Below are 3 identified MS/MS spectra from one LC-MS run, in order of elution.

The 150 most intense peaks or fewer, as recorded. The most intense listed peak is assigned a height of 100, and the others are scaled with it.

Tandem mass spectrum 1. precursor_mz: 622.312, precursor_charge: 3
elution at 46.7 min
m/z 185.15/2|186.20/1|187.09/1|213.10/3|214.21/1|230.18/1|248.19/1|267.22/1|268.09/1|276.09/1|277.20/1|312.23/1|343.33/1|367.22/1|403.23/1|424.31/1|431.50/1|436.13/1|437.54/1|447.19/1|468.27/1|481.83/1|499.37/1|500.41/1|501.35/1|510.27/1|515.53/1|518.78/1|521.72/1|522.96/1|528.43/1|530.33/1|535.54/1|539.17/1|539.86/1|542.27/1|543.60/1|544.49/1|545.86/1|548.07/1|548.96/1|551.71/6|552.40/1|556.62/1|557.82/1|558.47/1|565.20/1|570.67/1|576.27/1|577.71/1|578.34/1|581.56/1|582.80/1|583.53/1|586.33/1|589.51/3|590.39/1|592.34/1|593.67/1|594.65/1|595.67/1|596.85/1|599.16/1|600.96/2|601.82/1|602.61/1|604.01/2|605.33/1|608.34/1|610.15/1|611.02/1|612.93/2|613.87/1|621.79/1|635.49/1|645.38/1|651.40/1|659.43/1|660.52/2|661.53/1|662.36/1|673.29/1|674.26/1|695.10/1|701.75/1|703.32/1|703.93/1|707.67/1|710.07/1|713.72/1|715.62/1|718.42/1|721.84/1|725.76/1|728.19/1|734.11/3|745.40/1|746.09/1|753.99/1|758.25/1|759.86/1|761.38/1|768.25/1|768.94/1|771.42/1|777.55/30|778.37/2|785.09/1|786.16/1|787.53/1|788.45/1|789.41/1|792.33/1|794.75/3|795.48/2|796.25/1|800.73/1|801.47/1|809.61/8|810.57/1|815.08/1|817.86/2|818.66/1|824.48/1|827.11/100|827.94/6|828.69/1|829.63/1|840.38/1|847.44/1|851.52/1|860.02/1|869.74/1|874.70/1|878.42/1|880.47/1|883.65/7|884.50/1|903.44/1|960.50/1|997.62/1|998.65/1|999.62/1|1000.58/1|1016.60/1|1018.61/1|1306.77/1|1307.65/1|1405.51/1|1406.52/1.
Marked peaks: 604.01 (y10 2+) | 660.52 (y11 2+) | 734.11 (y12 2+) | 777.55 (y13 2+) | 827.11 (y14 2+) | 551.71 (y14 3+) | 883.65 (y15 2+) | 589.51 (y15 3+) | 213.10 (b2) | 809.61 (b14 2+)
Suggested sequence: VLVSM[+15.9949]IEDDNLEKDTK (confidence 0.90)
Mods: oxidation on M5
Explained intensity: 71%
Bond coverage: 7 of 15
Observed mass: 1863.914 Da

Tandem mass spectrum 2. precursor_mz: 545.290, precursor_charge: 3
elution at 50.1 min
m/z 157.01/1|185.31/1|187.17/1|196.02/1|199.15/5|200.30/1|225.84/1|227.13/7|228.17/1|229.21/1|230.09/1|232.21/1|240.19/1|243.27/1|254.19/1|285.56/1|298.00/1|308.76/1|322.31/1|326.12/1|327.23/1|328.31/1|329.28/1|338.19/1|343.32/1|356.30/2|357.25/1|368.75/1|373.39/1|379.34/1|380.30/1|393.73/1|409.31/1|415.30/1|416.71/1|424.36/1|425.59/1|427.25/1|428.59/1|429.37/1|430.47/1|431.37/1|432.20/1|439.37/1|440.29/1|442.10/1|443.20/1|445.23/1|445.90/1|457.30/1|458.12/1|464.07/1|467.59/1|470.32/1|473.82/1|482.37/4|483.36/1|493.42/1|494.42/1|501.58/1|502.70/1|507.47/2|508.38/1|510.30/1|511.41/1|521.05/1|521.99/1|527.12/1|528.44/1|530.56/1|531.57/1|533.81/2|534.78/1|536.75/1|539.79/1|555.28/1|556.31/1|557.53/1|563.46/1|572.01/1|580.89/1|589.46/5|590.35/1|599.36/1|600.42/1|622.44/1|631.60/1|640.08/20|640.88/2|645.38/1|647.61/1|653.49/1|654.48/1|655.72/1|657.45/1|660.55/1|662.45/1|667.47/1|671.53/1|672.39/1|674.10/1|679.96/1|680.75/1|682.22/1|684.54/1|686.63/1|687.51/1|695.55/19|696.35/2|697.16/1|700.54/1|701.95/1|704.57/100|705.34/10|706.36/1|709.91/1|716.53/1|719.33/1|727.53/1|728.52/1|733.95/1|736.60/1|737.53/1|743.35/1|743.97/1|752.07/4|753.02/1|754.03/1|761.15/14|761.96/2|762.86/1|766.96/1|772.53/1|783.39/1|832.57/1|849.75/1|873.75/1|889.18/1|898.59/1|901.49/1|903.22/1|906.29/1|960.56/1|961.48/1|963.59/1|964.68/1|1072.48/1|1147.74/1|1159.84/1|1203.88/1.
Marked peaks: 482.37 (y8 2+) | 589.46 (y10 2+) | 640.08 (y11 2+) | 704.57 (y12 2+) | 761.15 (y13 2+) | 227.13 (b2) | 695.55 (y12-H2O 2+) | 752.07 (y13-H2O 2+) | 199.15 (a2)
Suggested sequence: ILETVDNLNDKGFR (confidence 0.99)
Mods: none
Explained intensity: 78%
Bond coverage: 5 of 13
Observed mass: 1632.848 Da

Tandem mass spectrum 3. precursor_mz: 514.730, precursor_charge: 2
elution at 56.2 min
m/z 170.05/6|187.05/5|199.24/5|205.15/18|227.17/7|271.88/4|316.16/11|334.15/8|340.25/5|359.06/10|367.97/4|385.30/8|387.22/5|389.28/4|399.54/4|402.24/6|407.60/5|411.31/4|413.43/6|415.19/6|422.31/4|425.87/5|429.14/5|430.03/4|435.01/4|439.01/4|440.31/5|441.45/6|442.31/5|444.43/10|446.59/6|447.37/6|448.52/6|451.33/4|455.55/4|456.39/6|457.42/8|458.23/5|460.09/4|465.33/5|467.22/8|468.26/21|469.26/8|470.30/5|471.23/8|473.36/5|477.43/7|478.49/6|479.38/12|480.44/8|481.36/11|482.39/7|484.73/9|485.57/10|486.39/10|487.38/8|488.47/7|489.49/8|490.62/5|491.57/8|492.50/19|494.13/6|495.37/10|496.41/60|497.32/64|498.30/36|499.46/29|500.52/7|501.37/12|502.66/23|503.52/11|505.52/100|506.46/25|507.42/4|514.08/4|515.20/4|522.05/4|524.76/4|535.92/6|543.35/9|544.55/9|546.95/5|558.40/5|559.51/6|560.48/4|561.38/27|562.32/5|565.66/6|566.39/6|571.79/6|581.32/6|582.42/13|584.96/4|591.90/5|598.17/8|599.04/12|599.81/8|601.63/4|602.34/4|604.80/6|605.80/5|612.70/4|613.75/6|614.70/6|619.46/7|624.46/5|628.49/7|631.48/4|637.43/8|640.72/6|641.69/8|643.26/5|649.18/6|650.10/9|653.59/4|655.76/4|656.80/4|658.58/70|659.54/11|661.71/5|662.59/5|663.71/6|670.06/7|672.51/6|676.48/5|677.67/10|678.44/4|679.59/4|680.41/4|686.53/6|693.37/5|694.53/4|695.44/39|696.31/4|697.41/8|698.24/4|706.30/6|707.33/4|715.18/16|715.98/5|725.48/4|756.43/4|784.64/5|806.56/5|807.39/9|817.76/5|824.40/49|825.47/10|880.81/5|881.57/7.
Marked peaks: 205.15 (y2) | 334.15 (y3) | 561.38 (y5) | 227.17 (b2) | 340.25 (b3) | 468.26 (b4) | 582.42 (b5) | 695.44 (b6) | 824.40 (b7) | 316.16 (y3-H2O) | 543.35 (y5-H2O) | 807.39 (b7-NH3) | 505.52 (precursor-H2O 2+) | 469.26 (b4 isotope) | 562.32 (y5 isotope) | 696.31 (b6 isotope) | 825.47 (b7 isotope)
Suggested sequence: [-17.0265]-QDLQNLEGE (confidence 0.99)
Mods: cyclisation to pyroglutamate on the N-terminus
Explained intensity: 24%
Bond coverage: 6 of 8
Observed mass: 1027.445 Da

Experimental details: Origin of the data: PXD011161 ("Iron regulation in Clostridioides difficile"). In terms of species, the sample is from Clostridioides difficile 050-P50-2011. The proteins had been digested by trypsin. Peptides were fragmented with CID and the spectra were recorded on LTQ Orbitrap Elite. Fragment m/z values are accurate only to about 0.5.